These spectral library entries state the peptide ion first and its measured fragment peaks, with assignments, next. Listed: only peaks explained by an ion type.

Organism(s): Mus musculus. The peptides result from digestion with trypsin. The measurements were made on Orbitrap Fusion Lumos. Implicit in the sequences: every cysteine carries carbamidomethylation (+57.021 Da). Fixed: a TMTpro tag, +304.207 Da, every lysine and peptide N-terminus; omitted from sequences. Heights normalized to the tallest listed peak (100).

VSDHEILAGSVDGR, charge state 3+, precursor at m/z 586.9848
102.056(8) imm E
110.072(100) imm H
112.088(8) imm R-NH3
175.120(27) y1
232.142(23) y2
305.216(20) intact tag
372.207(23) b4++
436.733(17) b5++
585.319(14) b8++
590.295(10) y6
606.349(50) b3
661.325(9) y7
774.415(14) y8
887.491(9) y9
Probability: 99%

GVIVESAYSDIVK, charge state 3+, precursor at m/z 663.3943
102.055(12) imm E
136.076(69) imm Y
201.124(5) VE-CO internal
203.067(2) SD internal
229.120(7) VE internal
298.141(17) VES-H2O internal
305.214(10) intact tag
316.150(4) VES internal
322.143(2) SAY internal
362.238(6) b1
433.312(5) a2
451.322(77) y1
461.307(35) b2
546.397(5) a3
550.391(55) y2
574.391(100) b3
673.460(52) b4
774.503(4) a5
778.500(7) y4
802.503(21) b5
865.532(7) y5
871.521(21) b6-H2O
889.533(12) b6
942.569(10) b7-H2O
960.566(12) b7
1028.601(2) y6
Probability: 99%

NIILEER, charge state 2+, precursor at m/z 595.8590
102.055(13) imm E
112.088(13) imm R-NH3
158.093(24) y1-NH3
175.120(100) y1
287.137(8) y2-NH3
304.163(64) y2
305.216(14) intact tag
419.258(33) b1
433.210(8) y3
504.350(14) a2
529.260(7) y4-NH3
532.340(50) b2
645.428(44) b3
659.377(10) y5
758.512(15) b4
887.556(10) b5
Probability: 98%

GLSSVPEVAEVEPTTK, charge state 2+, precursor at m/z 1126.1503
227.103(13) PE internal
305.218(14) intact tag
362.238(16) b1
397.208(9) PEVA internal
447.327(9) a2
451.320(27) y1
475.324(18) b2
526.255(15) PEVAE internal
534.359(6) a3
552.370(19) y2
562.355(24) b3
621.393(16) a4
625.321(8) PEVAEV internal
631.375(32) b4-H2O
649.388(75) b4
653.431(7) y3
720.458(37) a5
730.444(28) b5-H2O
732.466(8) y4-H2O
748.453(83) b5
750.470(100) y4
861.503(16) y5-H2O
879.518(16) y5
974.559(19) b7
978.592(8) y6
1073.616(8) b8
1107.629(5) y7
1144.662(10) b9
1178.680(10) y8
1273.701(12) b10
1503.844(13) y11
Probability: 90%